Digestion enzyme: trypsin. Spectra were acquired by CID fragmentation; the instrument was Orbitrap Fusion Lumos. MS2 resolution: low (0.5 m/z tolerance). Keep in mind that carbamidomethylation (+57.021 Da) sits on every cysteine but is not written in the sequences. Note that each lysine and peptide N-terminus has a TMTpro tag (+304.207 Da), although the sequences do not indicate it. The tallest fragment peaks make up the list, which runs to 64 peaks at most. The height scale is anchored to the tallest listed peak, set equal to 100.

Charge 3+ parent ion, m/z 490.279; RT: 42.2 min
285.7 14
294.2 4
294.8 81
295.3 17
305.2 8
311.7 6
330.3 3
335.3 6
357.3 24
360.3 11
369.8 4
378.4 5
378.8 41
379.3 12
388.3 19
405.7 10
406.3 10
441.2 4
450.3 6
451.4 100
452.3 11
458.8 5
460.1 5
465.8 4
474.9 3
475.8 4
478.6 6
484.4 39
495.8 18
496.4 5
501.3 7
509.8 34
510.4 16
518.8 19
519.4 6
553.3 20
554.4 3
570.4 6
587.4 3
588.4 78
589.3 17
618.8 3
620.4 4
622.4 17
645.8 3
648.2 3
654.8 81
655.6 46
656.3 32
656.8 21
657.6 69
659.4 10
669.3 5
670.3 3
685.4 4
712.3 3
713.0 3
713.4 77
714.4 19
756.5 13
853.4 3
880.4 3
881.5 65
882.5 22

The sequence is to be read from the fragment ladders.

The neutral mass of the precursor (m/z 490.279, 3+) is 1467.815 Da.

Here is the y series, read from the C-terminus and starting from water plus a proton (19.018):
y1 451.4: +432.4 = K(+304.21)
y2 588.4: +137.0 = H
y3 659.4: +71.0 = A
y4 756.5: +97.1 = P
The last y ion falls 712.3 short of MH+, which corresponds to an open gap

Reading from the N-terminal end, the b series starts at a proton (1.007):
b1 406.3: +405.3 = T with the terminal +304.21
b2 553.3: +147.0 = F
b3 713.4: +160.1 = C(+57.02)
b5 881.5: +168.1 = possibly A + P
Gap from the last b ion to MH+ - H2O: 569.3 = possibly H + K(+304.21)

The peptide that matches is TFCPAHK, with a calculated mass of 1467.815 Da.

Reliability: high
Assignments: y_2 2+ at 294.8; y_3 2+ at 330.3; b_3 2+ at 357.3; a_1 at 378.4; y_4 2+ at 378.8; b_4 2+ at 405.7; b_1 at 406.3; b_5 2+ at 441.2; y_1 at 451.4; y_1 iso1 at 452.3; y_5 2+ at 458.8; parent-H2O 3+ at 484.4; b_6 2+ at 509.8; b_2 at 553.3; b_2 iso1 at 554.4; y_2-H2O at 570.4; y_2 at 588.4; y_2 iso1 at 589.3; y_3 at 659.4; a_3 at 685.4; b_3 at 713.4; b_3 iso1 at 714.4; y_4 at 756.5; b_5 at 881.5; b_5 iso1 at 882.5